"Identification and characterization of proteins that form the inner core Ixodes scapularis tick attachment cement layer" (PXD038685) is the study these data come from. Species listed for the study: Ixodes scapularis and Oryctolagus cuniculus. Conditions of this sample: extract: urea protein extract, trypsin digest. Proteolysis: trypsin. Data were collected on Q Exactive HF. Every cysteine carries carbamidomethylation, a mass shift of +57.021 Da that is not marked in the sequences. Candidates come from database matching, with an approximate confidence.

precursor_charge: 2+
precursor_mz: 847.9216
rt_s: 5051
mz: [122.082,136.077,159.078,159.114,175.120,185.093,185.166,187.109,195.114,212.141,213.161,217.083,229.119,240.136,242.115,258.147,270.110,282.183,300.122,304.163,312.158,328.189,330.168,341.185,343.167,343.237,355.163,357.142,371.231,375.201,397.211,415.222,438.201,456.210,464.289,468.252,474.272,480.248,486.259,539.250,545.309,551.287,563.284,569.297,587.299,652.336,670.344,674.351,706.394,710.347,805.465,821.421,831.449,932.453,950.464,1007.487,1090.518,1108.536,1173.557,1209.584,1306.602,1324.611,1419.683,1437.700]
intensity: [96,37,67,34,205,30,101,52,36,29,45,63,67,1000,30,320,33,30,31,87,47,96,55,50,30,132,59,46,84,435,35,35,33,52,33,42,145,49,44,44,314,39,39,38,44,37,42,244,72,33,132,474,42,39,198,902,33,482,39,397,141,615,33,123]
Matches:
#1 ASVIDTTGEFEAVAER | 0.99
Modifications: none; Chemical formula: C72H115N19O28; Calculated mass: 1693.8159 Da; Mass error: +7.5 ppm; Bond coverage: 14 of 15; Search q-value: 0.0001
Fragment assignments:
175.120 → y1
304.163 → y2
375.201 → y3
474.272 → y4
545.309 → y5
674.351 → y6
821.421 → y7
950.464 → y8
1007.487 → y9
1108.536 → y10
1209.584 → y11
1324.611 → y12
1437.700 → y13
159.078 → b2
258.147 → b3
371.231 → b4
486.259 → b5
932.453 → y8-H2O
1090.518 → y10-H2O
1306.602 → y12-H2O
1419.683 → y13-H2O
710.347 → y13-H2O^2+
240.136 → b3-H2O
468.252 → b5-H2O
569.297 → b6-H2O
670.344 → b7-H2O
343.237 → a4
159.114 → int. SV-CO
185.166 → int. VI-CO
187.109 → int. SV
213.161 → int. VI
217.083 → int. DT
229.119 → int. ID
312.158 → int. IDT-H2O
328.189 → int. VID
330.168 → int. IDT
415.222 → int. SVID